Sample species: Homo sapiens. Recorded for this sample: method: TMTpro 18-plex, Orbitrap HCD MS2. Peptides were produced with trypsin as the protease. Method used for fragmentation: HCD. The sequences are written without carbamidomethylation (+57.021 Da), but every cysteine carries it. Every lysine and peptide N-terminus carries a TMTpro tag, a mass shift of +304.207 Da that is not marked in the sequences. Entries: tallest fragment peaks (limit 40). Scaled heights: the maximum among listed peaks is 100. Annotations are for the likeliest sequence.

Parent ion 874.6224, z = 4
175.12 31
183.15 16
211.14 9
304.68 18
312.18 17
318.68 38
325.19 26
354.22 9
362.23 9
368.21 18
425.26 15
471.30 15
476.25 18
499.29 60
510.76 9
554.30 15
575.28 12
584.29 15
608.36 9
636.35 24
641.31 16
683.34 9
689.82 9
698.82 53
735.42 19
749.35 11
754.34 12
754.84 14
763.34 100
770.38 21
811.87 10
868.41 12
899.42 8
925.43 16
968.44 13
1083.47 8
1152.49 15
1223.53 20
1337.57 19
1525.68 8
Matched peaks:
ion	m/z
y1+ +R	175.12
y2+ +H	312.18
y3+ +L	425.26
y4+ +E	554.30
y5+ +E	683.34
y6+ +S	770.38
y7+ +E	899.42
b1+ +G	362.23
b2+ +H	499.29
b3+ +H	636.35
b3++	318.68
b4+ +V	735.42
b4++	368.21
b6++ +TD	476.25
b8++ +SE	584.29
b9++ +N	641.31
b10++ +D	698.82
b11+ +E	1525.68
b11++	763.34
b12++ +P	811.87
b13++ +L	868.41
b14++ +N	925.43
y8-H3PO4+	968.44
y9-H3PO4+	1083.47
b7-H2O++	510.76
b8-H2O++	575.28
b10-H2O++	689.82
b11-H2O++	754.34
b11-NH3++	754.84
a2+	471.30
a3+	608.36
internal PL-CO	183.15
internal PL	211.14
internal PLN	325.19
Best hit: GHHVTDSENDEPLNLNAS[+79.9663]DS[+79.9663]ESEELHR - 99%
Modified residues: phosphorylation on S18 and phosphorylation on S20 | Share of listed intensity explained: 88% | Cleavages seen: 19 of 26 | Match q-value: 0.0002 | Source protein: Protein IWS1 homolog (IWS1, Q96ST2) | Organism: Homo sapiens